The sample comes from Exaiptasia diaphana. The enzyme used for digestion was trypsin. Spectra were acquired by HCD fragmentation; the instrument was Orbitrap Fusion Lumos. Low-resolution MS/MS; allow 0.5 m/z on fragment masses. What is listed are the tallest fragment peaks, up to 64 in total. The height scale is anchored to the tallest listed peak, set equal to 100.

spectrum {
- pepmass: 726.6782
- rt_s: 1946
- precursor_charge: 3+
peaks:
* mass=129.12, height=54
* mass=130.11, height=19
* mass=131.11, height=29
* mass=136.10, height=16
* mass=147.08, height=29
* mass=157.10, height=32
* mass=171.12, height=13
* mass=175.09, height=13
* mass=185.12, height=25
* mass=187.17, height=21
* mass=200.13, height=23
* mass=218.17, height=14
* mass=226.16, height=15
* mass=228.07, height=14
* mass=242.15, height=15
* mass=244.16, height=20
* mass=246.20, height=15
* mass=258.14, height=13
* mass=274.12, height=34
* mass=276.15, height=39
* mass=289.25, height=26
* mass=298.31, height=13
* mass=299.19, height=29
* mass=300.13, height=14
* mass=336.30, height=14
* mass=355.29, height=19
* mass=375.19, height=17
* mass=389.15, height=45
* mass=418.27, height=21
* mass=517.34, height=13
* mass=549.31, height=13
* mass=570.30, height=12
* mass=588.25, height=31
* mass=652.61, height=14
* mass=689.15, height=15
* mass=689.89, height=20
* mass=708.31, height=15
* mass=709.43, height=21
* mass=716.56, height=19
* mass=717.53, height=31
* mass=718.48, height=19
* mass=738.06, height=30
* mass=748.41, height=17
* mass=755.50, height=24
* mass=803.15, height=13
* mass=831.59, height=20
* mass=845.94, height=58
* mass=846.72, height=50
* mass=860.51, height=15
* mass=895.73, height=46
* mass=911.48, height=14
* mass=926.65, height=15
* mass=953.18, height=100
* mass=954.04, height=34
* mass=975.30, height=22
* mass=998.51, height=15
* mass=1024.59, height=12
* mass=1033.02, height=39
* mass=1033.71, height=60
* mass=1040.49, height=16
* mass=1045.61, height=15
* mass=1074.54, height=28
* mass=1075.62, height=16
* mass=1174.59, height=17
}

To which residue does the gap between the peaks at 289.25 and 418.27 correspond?
Spacing 129.02 -> glutamate (E), residue mass 129.04.

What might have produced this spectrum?
IC[Carbamidomethyl]DVSEGDKEDVDKAVEAAK
Probability: 99%

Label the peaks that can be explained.
129.12 [y1-H2O]; 147.08 [y1]; 200.13 [y2-H2O]; 218.17 [y2]; 246.20 [a2]; 274.12 [b2]; 289.25 [y3]; 389.15 [b3]; 418.27 [y4]; 517.34 [y5]; 570.30 [y6-H2O]; 588.25 [y6 or y11^2]; 689.15 [y19^3]; 709.43 [y13^2]; 716.56 [y7]; 738.06 [y14^2]; 831.59 [b15^2 or y8]; 845.94 [y16^2]; 895.73 [y17^2]; 953.18 [y18^2]; 1033.02 [y19^2]; 1045.61 [y10]; 1174.59 [y11]

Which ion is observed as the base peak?
Ion y18^2 is the peak at m/z 953.18: the last 18 residues (DVSEGDKEDVDKAVEAAK), charge 2+.

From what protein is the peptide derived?
Aldehyde dehydrogenase domain-containing protein (A0A913WTF7), residues 44 to 63; number of other genes with the same peptide: 1.

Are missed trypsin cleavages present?
Yes, 2; the enzyme did not cut after K9 and K14.

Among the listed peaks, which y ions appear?
y1, y2, y3, y4, y5, y7, y10, y11, y13, y14, y16, y17, y18 and y19.